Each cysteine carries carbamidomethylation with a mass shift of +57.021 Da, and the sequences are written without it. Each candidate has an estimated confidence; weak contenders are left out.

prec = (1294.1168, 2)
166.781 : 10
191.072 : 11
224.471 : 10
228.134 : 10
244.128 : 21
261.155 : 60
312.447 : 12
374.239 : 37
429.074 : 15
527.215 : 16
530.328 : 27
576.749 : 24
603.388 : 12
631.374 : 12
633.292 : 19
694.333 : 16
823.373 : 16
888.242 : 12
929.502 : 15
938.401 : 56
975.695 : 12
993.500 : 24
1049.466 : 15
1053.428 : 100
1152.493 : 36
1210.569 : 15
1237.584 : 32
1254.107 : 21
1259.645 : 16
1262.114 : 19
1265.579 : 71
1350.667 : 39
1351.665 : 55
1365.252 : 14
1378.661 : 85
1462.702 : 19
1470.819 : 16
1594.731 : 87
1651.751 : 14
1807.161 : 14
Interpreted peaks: 228.13 -> int IN; 244.13 -> y2-17; 261.16 -> y2; 374.24 -> y3; 530.33 -> y5; 631.37 -> y6; 694.33 -> b6; 823.37 -> b7; 929.50 -> y10-64; 938.40 -> b8; 993.50 -> y10; 1049.47 -> b20-17(2+); 1053.43 -> b9; 1152.49 -> b10; 1237.58 -> a11; 1262.11 -> precursor-64(2+); 1265.58 -> b11; 1350.67 -> a12; 1351.67 -> a12 isotope; 1378.66 -> b12; 1594.73 -> b14; 1651.75 -> b15
Sequence: RHTNANEDDVLITDGTGM(+15.99)TGVINK (99%)
Mods: oxidation on M18 | Explained intensity: 76% | From protein: Aminotransferase, class V (Fjoh_2795, A5FG50) | Residues: 91-114 | Neutral mass: 2586.219 Da | Residues the ladder does not order: R1-N6, T13-D14, T16-M18, G20-V21, N23-K24

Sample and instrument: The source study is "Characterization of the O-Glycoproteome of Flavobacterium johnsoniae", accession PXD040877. Material from Flavobacterium johnsoniae UW101 was analysed. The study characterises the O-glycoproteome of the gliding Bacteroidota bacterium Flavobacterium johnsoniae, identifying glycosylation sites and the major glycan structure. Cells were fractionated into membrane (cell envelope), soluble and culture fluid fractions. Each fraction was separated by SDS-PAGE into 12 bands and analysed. Enzymatic digestion was performed using trypsin. Measured on Orbitrap Fusion Lumos.